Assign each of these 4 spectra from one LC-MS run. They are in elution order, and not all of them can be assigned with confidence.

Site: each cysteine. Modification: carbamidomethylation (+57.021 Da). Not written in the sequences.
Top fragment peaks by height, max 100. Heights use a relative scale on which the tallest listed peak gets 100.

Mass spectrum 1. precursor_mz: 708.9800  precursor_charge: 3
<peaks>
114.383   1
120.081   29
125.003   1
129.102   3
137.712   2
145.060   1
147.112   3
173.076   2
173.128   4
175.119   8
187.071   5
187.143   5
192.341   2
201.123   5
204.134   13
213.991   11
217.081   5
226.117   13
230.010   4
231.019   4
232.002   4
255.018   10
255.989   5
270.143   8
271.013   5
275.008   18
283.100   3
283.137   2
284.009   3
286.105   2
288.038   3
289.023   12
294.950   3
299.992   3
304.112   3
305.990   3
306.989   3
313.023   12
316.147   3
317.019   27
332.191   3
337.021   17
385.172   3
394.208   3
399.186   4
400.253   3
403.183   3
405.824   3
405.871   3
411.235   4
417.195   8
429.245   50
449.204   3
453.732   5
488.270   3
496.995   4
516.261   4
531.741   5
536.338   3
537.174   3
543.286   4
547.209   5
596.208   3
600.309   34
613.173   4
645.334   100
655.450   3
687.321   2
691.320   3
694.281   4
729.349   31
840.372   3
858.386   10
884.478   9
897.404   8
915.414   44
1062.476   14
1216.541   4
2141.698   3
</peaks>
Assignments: 120.081 = imm(F), 129.102 = y1-H2O, 145.060 = internal-SG, 147.112 = y1, 173.128 = a2, 187.071 = internal-GE, 201.123 = b2, 204.134 = y2, 217.081 = internal-SE, 226.117 = internal-PQ, 270.143 = b3-H2O, 283.137 = internal-PQG, 286.105 = internal-SSE-H2O, 304.112 = internal-SSE, 316.147 = internal-SEV, 332.191 = y3, 399.186 = b4-H2O, 403.183 = internal-SSEV, 411.235 = y4-H2O, 417.195 = b4, 429.245 = y4, 449.204 = y9-H2O 2+, 488.270 = a5, 516.261 = b5, 531.741 = y10 2+, 543.286 = y5, 600.309 = y6, 729.349 = y7, 840.372 = y8-H2O, 858.386 = y8, 897.404 = y9-H2O, 915.414 = y9, 1062.476 = y10
Matches:
  LSSEVSGSGSGN[Deamidated]FGEEGNPQGK (highly likely, 95%)
Formula: C86H133N25O38; Mass error: -2.9 ppm

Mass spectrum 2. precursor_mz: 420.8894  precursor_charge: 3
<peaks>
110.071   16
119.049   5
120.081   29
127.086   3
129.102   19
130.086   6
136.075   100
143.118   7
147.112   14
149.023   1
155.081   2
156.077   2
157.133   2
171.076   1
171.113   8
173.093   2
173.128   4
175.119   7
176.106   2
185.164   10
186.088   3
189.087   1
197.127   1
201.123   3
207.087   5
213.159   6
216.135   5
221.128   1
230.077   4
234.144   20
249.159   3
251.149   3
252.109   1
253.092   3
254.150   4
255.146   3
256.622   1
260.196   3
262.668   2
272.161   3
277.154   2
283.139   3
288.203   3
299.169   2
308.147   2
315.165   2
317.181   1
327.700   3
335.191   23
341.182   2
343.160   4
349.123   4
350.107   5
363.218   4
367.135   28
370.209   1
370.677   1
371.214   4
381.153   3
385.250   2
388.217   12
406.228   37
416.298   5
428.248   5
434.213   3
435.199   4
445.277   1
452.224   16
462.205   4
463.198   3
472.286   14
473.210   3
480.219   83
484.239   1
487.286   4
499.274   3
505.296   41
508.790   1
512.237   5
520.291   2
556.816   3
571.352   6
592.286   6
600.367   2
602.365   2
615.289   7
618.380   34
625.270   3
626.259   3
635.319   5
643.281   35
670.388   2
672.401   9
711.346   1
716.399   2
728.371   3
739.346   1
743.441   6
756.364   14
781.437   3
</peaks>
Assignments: 110.071 = imm(H), 129.102 = y1-H2O, 130.086 = y1-NH3, 136.075 = imm(Y), 143.118 = internal-VA-CO, 147.112 = y1, 155.081 = internal-AT-H2O, 171.076 = internal-TS-H2O, 171.113 = internal-VA, 173.093 = internal-AT, 185.164 = internal-LV-CO, 189.087 = internal-TS, 213.159 = internal-LV, 216.135 = y2-H2O, 230.077 = internal-N[Deamidated]N, 234.144 = y2, 249.159 = internal-LY-CO, 253.092 = b2, 254.150 = internal-VAT-H2O, 272.161 = internal-VAT, 277.154 = internal-LY, 317.181 = y3-H2O, 335.191 = y3, 343.160 = internal-N[Deamidated]NL, 349.123 = b3-H2O, 350.107 = b3-NH3, 367.135 = b3, 388.217 = y4-H2O, 406.228 = y4, 452.224 = a4, 462.205 = b4-H2O, 480.219 = b4, 487.286 = y5-H2O, 505.296 = y5, 600.367 = y6-H2O, 615.289 = a5, 618.380 = y6, 625.270 = b5-H2O, 626.259 = b5-NH3, 643.281 = b5, 728.371 = a6, 756.364 = b6, 781.437 = y7
Matches:
  HN[Deamidated]NLYLVATSK (more likely than not, 80%)
  HNN[Deamidated]LYLVATSK (less likely, 20%)
Too few site-determining ions to place the modification firmly.

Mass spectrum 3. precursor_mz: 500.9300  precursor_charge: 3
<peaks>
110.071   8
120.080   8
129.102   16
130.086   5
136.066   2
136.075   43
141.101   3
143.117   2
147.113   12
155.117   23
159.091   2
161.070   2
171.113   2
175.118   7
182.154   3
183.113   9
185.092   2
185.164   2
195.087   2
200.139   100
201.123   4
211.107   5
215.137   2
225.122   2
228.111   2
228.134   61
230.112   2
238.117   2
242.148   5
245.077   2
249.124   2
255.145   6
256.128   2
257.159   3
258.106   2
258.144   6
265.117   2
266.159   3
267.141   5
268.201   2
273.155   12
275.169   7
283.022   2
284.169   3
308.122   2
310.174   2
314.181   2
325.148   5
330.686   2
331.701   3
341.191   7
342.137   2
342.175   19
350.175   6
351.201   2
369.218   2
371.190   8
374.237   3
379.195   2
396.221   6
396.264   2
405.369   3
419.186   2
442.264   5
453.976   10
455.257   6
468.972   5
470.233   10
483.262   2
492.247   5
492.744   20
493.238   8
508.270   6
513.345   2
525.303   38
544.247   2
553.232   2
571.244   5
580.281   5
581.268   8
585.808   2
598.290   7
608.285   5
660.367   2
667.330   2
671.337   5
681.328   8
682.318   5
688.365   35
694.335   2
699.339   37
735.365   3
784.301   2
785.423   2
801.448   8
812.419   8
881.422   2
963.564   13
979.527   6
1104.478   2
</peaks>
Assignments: 110.071 = imm(H), 129.102 = y1-H2O, 130.086 = y1-NH3, 136.075 = imm(Y), 147.113 = y1, 266.159 = y2-H2O, 267.141 = y2-NH3, 284.169 = y2, 341.191 = y3, 350.175 = y6 2+, 371.190 = internal-LQE, 470.233 = y4, 508.270 = b4-H2O, 544.247 = y9-NH3 2+, 580.281 = y5-H2O, 581.268 = y5-NH3, 598.290 = y5, 608.285 = y10-NH3 2+, 671.337 = b5-H2O, 681.328 = y6-H2O, 682.318 = y6-NH3, 699.339 = y6, 812.419 = y7
Matches:
  [Acetyl]-ILQEYITQEGHK (highly likely, 90%)
Formula: C67H105N17O22; Mass error: +4.1 ppm

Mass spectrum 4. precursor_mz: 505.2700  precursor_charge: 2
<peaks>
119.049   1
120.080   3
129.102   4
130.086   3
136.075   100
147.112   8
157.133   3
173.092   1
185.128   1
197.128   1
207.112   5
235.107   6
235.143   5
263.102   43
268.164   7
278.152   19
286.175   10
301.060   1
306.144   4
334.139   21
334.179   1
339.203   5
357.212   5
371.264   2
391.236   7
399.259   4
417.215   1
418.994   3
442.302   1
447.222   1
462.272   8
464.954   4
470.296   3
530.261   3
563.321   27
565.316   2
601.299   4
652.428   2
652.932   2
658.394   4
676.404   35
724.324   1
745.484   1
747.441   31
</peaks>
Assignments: 129.102 = y1-H2O, 130.086 = y1-NH3, 136.075 = imm(Y), 147.112 = y1, 157.133 = internal-AL-CO, 173.092 = internal-TA, 185.128 = internal-AL, 235.107 = a2, 263.102 = b2, 268.164 = internal-ALT-H2O, 278.152 = y2, 286.175 = internal-ALT, 306.144 = a3, 334.139 = b3, 357.212 = internal-ALTA, 391.236 = y3, 399.259 = internal-LTAI, 417.215 = internal-TAIM, 447.222 = b4, 462.272 = y4, 530.261 = b5-H2O, 563.321 = y5, 601.299 = b6-H2O, 658.394 = y6-H2O, 676.404 = y6, 747.441 = y7
Matches:
  [Acetyl]-GYALTAIMK (about even, 50%)
  [Acetyl]-GYALTALMK (about even, 50%)
These differ only by I and L, which have the same mass.

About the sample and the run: Sample species: Homo sapiens. The digest was prepared with trypsin. Ion dissociation was performed by HCD.